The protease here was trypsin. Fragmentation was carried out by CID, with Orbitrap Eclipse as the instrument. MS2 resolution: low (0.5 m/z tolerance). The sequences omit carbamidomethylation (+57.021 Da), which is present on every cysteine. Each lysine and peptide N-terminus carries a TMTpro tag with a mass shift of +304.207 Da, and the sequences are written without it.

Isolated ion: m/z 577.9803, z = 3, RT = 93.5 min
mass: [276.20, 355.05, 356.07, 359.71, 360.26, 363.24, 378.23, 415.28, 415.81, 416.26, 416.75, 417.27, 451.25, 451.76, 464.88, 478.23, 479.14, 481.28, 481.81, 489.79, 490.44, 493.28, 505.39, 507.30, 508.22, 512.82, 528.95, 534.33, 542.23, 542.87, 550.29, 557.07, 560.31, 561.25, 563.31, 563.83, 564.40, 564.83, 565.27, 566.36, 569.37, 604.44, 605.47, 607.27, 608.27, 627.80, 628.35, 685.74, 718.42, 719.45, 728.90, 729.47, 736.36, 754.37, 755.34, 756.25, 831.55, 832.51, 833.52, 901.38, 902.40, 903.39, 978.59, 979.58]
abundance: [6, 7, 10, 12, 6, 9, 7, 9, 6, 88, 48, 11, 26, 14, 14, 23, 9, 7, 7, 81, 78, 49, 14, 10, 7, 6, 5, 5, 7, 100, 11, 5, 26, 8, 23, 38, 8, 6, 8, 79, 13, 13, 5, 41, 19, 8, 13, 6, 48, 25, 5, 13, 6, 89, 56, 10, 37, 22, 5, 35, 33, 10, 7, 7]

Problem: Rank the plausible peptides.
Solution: TVVNLFFEDSTR [0.99]

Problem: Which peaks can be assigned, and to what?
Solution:
276.20: y2
363.24: y3
378.23: a1
451.25: y7²⁺
478.23: y4
479.14: y4+i
489.79: b6²⁺
505.39: b2
563.83: b7²⁺
604.44: b3
605.47: b3+i
607.27: y5
608.27: y5+i
628.35: b8²⁺
718.42: b4
719.45: b4+i
728.90: b10²⁺
736.36: y6-H2O
754.37: y6
755.34: y6+i
831.55: b5
832.51: b5+i
901.38: y7
978.59: b6

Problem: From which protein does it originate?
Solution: Aspartate carbamoyltransferase (pyrB, A0ABY3WMU9), residues 44 to 55.

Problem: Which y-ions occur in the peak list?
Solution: y2, y3, y4, y5, y6 and y7.

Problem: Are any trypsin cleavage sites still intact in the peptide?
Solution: There are none.